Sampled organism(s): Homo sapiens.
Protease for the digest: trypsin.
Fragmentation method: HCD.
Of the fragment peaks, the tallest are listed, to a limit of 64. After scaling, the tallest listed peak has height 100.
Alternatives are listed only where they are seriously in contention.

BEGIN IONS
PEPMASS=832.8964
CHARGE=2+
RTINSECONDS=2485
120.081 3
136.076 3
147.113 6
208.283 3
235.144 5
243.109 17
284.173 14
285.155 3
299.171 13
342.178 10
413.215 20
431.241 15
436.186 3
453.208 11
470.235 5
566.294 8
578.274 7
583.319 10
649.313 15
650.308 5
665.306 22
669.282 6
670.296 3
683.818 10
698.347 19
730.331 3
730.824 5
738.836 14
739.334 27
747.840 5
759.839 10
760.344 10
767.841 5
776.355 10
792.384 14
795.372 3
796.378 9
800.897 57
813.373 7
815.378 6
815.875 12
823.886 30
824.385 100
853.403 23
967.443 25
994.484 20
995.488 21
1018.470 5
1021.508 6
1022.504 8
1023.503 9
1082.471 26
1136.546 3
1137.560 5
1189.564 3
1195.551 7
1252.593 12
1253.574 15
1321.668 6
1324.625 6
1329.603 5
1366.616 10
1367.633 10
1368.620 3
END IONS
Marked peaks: 147.113 is y_1 | 284.173 is y_2 | 431.241 is y_3 | 578.274 is y_4 | 649.313 is y_5 | 796.378 is y_6 | 853.403 is y_7 | 967.443 is y_8 | 1082.471 is y_9 | 1195.551 is y_10 | 1252.593 is y_11 | 1366.616 is y_12 | 683.818 is y_12^2 | 747.840 is y_13^2 | 776.355 is y_14^2 | 299.171 is b_3 | 413.215 is b_4 | 470.235 is b_5 | 583.319 is b_6 | 698.347 is b_7 | 759.839 is b_14^2 | 1018.470 is y_9-CH4SO | 738.836 is y_13-H2O^2 | 739.334 is y_13-NH3^2 | 767.841 is y_14-NH3^2 | 453.208 is b_5-NH3 | 566.294 is b_6-NH3 | 795.372 is b_8-NH3 | 800.897 is precursor-CH4SO^2 | 823.886 is precursor-H2O^2 | 824.385 is precursor-NH3^2 | 243.109 is internal QN | 285.155 is internal NGL | 120.081 is imm F | 760.344 is b_14^2 iso1
Peptide matches:
1) LGQNGLDNGFAM(+15.99)FHK | high, 99%
PTMs: oxidation on M12; Molecular formula: C73H109N21O22S; Monoisotopic mass: 1663.7777 Da; Precursor mass error: +0.3 ppm; Source protein: Peroxisomal acyl-coenzyme A oxidase 3 (ACOX3, O15254); Protein's organism: Homo sapiens